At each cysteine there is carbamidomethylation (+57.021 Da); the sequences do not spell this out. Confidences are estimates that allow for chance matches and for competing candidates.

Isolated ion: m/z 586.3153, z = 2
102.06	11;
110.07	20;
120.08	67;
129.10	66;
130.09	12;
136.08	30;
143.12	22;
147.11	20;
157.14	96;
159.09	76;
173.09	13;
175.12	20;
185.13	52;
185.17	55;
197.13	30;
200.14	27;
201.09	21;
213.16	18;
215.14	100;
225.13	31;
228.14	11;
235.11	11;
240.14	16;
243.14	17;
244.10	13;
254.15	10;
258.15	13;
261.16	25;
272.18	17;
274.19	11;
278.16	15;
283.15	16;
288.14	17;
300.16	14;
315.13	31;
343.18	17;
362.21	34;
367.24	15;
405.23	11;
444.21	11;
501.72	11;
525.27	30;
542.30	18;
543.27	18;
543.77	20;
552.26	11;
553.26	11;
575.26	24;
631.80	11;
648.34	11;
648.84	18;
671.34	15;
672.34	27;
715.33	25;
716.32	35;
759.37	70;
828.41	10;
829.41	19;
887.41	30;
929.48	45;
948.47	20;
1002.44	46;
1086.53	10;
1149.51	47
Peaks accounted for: 147.11 (y1), 261.16 (y2), 362.21 (y3), 525.27 (y4), 672.34 (y5), 759.37 (y6), 929.48 (y8), 243.14 (b2), 300.16 (b3), 129.10 (y1-H2O), 130.09 (y1-NH3), 225.13 (b2-H2O), 102.06 (a1), 215.14 (a2), 240.14 (internal GLS-H2O), 258.15 (internal GLS), 120.08 (F immonium), 136.08 (Y immonium)
Proposed sequence: ELGLSFYTNK (probable, 90%)
Precursor error: +20.4 ppm
Residues the ladder does not order: E1-L2

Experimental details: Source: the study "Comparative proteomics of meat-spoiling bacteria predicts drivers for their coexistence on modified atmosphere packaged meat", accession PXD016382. Sample details: material: bacterial cells; medium: meat simulation medium; time: exponential growth phase. Proteolytic enzyme: trypsin. Spectra from Q Exactive HF-X, fragmentation method HCD.